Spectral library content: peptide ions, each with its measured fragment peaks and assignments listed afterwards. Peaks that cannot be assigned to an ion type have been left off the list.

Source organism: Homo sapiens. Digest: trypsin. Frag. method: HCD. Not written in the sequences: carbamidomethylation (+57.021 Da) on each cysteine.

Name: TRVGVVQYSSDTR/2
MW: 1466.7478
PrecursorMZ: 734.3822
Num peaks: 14
101.07 4 Q immonium
175.12 7 y1
241.13 6 b2-NH3
258.16 3 b2
259.14 3 y2-NH3
276.17 100 y2
496.29 2 b5-NH3
725.87 5 precursor-NH3^2+
740.44 3 b7
856.38 3 y7
955.45 4 y8
1111.54 4 y10
1192.60 63 b11
1210.61 5 y11
How sure: near certain

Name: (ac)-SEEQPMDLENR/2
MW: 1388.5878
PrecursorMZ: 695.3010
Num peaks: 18
175.12 3 y1
231.10 4 a2
240.10 5 internal EQ-H2O
241.08 32 b2-H2O
258.11 10 internal EQ
259.09 5 b2
272.13 4 y2-NH3
289.16 9 y2
370.12 4 b3-H2O
387.15 5 internal EEQ
388.13 3 b3
437.71 10 y7^2+
531.29 10 y4
595.23 2 b5-H2O
646.31 5 y5
874.41 100 y7
985.44 4 y8-NH3
1131.51 6 y9
How sure: near certain

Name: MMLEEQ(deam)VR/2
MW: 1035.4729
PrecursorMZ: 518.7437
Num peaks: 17
175.12 6 y1
215.14 4 internal LE-CO
217.14 4 internal ML-CO
235.09 52 a2
243.13 5 internal LE
245.13 2 internal ML
263.09 41 b2
274.19 15 y2
376.17 8 b3
403.23 6 y3
514.26 1 y4-H2O
532.27 24 y4
643.31 4 y5-H2O
661.32 42 y5
757.38 2 y6-NH3
774.40 100 y6
905.44 23 y7
How sure: near certain